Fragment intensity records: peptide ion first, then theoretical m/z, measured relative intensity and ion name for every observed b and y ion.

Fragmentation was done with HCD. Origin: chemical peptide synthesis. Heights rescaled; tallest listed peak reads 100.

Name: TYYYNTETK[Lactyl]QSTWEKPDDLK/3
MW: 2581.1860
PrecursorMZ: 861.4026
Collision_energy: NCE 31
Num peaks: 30
147.113 16 y1
260.197 60 y2
265.118 100 b2
375.224 13 y3
422.724 1 y7 2+
428.182 22 b3
515.764 1 y8 2+
587.304 78 y5
591.245 3 b4
673.833 1 y11 2+
682.804 1 b10 2+
705.288 3 b5
715.398 30 y6
726.320 1 b11 2+
773.891 7 y12 2+
806.336 1 b6
824.415 15 y13 2+
844.441 66 y7
888.936 10 y14 2+
939.460 19 y15 2+
996.481 25 y16 2+
1030.520 12 y8
1078.013 21 y17 2+
1131.568 7 y9
1159.545 13 y18 2+
1218.600 13 y10
1346.659 7 y11
1546.775 3 y12
1647.822 4 y13
1776.865 1 y14

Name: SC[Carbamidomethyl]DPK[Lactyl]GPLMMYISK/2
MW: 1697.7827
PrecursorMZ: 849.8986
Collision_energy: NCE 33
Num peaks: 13
147.113 100 y1
234.145 94 y2
347.229 43 y3
510.292 49 y4
641.333 29 y5
668.854 32 y11 2+
717.287 4 b6
772.373 25 y6
982.510 31 y8
1039.531 80 y9
1239.648 10 y10
1336.700 24 y11
1451.727 6 y12

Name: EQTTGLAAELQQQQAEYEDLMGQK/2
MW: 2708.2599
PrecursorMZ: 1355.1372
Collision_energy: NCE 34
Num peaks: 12
147.113 34 y1
258.108 61 b2
332.193 100 y3
463.233 71 y4
576.317 49 y5
691.344 31 y6
820.387 41 y7
983.450 90 y8
1112.493 35 y9
1183.530 68 y10
1311.589 48 y11
1439.647 35 y12

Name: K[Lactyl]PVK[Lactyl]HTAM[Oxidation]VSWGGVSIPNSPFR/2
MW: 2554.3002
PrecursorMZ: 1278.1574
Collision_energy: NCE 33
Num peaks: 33
175.119 11 y1
298.176 16 b2
397.245 79 b3
419.240 12 y3
506.272 7 y4
597.361 29 b4
620.315 3 y5
717.368 100 y6
734.420 33 b5
830.452 11 y7
835.467 16 b6
906.504 16 b7
917.484 19 y8
979.981 7 y18 2+
1016.552 5 y9
1053.540 8 b8
1073.574 11 y10
1080.039 10 y19 2+
1130.595 37 y11
1152.608 6 b9
1178.099 7 y21 2+
1239.640 5 b10
1316.675 29 y12
1403.707 58 y13
1482.741 3 b12
1502.775 29 y14
1539.762 2 b13
1638.831 4 b14
1649.810 4 y15
1720.848 8 y16
1821.895 8 y17
1838.947 5 b16
1958.954 8 y18

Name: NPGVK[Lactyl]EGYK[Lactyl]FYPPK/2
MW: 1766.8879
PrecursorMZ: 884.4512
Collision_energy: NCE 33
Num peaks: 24
147.113 5 y1
212.103 20 b2
244.166 22 y2
269.124 13 b3
341.218 100 y3
368.193 7 b4
459.222 1 b8 2+
504.282 14 y4
568.309 3 b5
651.350 4 y5
697.352 2 b6
700.858 1 y10 2+
714.346 1 b11 2+
754.373 10 b7
827.430 12 y13 2+
851.466 4 y6
917.436 3 b8
1071.551 16 y8
1117.552 2 b9
1200.594 17 y9
1400.710 18 y10
1499.778 4 y11
1524.737 5 b12
1556.800 5 y12

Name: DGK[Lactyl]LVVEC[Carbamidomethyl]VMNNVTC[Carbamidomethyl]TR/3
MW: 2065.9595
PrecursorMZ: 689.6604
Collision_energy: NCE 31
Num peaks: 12
173.056 1 b2
175.119 8 y1
276.167 6 y2
373.172 100 b3
407.221 2 b7 2+
486.256 27 b4
547.758 1 y9 2+
585.324 27 b5
684.393 11 b6
813.435 8 b7
896.407 2 b15 2+
1431.661 1 b12

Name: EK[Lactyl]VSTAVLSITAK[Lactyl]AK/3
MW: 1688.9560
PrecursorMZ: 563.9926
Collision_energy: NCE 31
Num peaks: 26
147.113 20 y1
218.150 21 y2
309.161 1 b5 2+
330.166 14 b2
344.679 1 b6 2+
352.221 3 y6 2+
394.213 7 b7 2+
395.737 1 y7 2+
418.266 28 y3
429.234 14 b3
450.755 8 b8 2+
489.303 34 y4
494.271 2 b9 2+
501.813 2 y9 2+
516.266 7 b4
590.351 100 y5
617.314 6 b5
631.372 1 y12 2+
688.351 43 b6
703.435 30 y6
787.420 26 b7
790.467 74 y7
903.551 16 y8
987.536 1 b9
1002.619 2 y9
1073.656 1 y10